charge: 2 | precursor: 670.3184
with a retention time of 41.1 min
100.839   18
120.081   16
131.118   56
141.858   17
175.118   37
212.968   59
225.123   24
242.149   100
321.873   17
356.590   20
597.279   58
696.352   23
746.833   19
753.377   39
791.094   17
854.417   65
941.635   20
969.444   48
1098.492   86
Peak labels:
| m/z | ion |
|---|---|
| 120.081 | imm(F) |
| 175.118 | y1 |
| 225.123 | b2-NH3 |
| 242.149 | b2 |
| 597.279 | y4 |
| 696.352 | y5 |
| 753.377 | y6 |
| 854.417 | y7 |
| 969.444 | y8 |
| 1098.492 | y9 |
Top hit: LQEDTGVFTC(pam)R, 0.99
Calculated mass: 1338.6238 Da | Mass error: -1.2 ppm | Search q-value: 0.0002 | Protein match: Protein HP-20 homolog (Q2KIT0) | Position in protein: 99-109 | Protein's organism: Bos taurus | Precursor neutral mass: 1338.622 Da | Peptide ends: one end was not made by the enzyme | Order not shown by the fragments: L1-Q2, F8-C10

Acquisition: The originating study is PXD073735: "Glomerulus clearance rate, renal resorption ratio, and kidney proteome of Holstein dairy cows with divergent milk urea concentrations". Sample species: Bos taurus. Recorded for this sample: strain: German Holstein; material: kidney cortex and medulla; medium: total mixed ration, 15% crude protein. Proteins were digested with trypsin. Data acquired on Q Exactive HF.